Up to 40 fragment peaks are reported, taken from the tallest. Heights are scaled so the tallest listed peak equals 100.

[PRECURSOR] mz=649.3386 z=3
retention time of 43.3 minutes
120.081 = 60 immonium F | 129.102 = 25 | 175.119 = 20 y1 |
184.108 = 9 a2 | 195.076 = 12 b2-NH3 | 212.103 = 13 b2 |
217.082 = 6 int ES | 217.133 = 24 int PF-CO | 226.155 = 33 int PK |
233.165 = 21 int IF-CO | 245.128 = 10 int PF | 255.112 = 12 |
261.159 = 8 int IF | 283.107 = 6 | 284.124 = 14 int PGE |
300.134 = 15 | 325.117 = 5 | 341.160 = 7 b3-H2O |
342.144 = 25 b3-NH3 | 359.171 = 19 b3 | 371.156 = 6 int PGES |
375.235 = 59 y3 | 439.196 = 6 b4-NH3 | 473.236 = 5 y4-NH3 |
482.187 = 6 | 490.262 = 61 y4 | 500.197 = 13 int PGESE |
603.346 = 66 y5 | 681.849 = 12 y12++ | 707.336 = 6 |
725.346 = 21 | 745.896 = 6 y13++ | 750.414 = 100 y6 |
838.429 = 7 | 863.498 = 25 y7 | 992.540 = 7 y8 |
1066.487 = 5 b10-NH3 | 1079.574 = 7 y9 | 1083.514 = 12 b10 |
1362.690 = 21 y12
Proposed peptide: NPFPKPGESEIFIDSIR [99%]
Mass error: -0.3 ppm; Share of listed intensity explained: 87%

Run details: Sample details: run type: standard. The peptide ions were fragmented by HCD. No biological sample was used; the peptides were synthesised.